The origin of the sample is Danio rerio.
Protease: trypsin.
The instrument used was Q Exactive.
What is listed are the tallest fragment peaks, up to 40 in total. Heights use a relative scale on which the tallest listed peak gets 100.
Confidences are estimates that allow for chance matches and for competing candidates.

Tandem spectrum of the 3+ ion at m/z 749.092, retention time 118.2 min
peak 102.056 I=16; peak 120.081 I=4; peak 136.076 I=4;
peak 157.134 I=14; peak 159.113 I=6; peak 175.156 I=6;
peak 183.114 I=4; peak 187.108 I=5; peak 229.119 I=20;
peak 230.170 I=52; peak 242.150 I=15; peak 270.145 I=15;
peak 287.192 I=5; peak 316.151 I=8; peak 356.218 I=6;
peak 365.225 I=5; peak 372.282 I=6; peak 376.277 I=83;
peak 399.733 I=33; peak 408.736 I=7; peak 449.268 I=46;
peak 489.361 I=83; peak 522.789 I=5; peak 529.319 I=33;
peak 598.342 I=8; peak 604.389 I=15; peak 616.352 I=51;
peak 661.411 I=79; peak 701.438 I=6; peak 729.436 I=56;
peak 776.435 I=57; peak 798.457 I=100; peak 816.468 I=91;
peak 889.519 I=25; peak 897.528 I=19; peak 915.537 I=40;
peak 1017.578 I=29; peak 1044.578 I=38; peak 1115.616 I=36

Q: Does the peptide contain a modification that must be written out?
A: Yes, report a TMT 6/10/11-plex tag on the N-terminus and a TMT 6/10/11-plex tag on K18.

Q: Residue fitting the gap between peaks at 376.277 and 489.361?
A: The gap equals 113.084 and corresponds to leucine or isoleucine (L/I), which has a residue mass of 113.084.

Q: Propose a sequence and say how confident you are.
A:
  [+229.1629]-GIESLSVEALGALDGDLK[+229.1629] (99%)

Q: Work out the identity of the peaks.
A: 798.457 b6-18 | 816.468 b6 | 489.361 y2 | 376.277 y1 | 661.411 y4 | 776.435 y5 | 729.436 b5 | 230.170 cleaved tag | 616.352 b4 | 915.537 b7 | 1044.578 b8 | 1115.616 b9 | 529.319 b3 | 1017.578 y8 | 889.519 y6 | 229.119 internal VE | 897.528 b7-18 | 102.056 Imm-E | 604.389 y3 | 242.150 internal ALG | 598.342 b4-18 | 316.151 internal SVE | 372.282 a2 | 701.438 a5 | 159.113 internal SV-28 | 287.192 b1 | 187.108 internal SV

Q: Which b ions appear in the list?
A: b1, b3, b4, b5, b6, b7, b8 and b9.

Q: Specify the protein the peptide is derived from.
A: creatine kinase (ckbb, Q8AY63), residues 153 to 170.

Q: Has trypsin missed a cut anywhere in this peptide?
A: No missed cleavages.